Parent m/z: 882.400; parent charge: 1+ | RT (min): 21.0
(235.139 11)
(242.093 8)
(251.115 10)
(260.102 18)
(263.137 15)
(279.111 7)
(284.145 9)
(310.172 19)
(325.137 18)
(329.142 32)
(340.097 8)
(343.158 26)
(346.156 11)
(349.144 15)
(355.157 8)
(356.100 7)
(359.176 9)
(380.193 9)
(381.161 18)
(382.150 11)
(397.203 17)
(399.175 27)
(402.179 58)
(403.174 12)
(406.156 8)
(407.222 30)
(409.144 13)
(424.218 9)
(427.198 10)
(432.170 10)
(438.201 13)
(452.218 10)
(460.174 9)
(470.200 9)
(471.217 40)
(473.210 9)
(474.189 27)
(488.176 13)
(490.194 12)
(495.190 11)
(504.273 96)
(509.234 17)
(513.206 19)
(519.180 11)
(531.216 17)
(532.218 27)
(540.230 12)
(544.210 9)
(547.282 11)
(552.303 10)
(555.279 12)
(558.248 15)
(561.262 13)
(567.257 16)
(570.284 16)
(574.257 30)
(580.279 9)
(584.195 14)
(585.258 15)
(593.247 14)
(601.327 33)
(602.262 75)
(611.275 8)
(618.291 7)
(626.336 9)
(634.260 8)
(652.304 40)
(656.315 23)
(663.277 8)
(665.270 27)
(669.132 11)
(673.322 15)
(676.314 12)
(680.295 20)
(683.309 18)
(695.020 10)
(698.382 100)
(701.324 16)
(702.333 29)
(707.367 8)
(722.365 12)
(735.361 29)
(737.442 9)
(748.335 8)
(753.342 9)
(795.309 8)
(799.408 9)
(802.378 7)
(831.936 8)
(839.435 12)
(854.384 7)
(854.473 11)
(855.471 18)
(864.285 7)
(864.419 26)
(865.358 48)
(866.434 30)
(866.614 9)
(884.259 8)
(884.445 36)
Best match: EAAAMGAVY (prob. 0.99)
Bonds covered: 7 of 8; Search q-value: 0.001; Organism: Homo sapiens; Observed mass: 881.393 Da; Order not fixed by the main ion series: none
Peak labels: 263.137: y2-H2O | 325.137: b4-H2O | 343.158: b4 | 474.189: b5 | 513.206: b6-H2O | 531.216: b6 | 540.230: y5 | 574.257: a7 | 602.262: b7 | 611.275: y6 | 673.322: a8 | 683.309: b8-H2O | 701.324: b8 | 753.342: y8 | 864.419: precursor-H2O | 865.358: precursor-NH3

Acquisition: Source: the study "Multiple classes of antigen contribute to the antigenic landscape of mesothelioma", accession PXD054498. The sample was obtained from Homo sapiens. Experimental condition: material: pleural effusion cells; clinical group: epithelioid malignant pleural mesothelioma; extract: HLA class I peptides (W6/32 immunoprecipitation). No protease step here; the peptides were measured undigested. The measurements were made on Bruker Daltonics timsTOF series.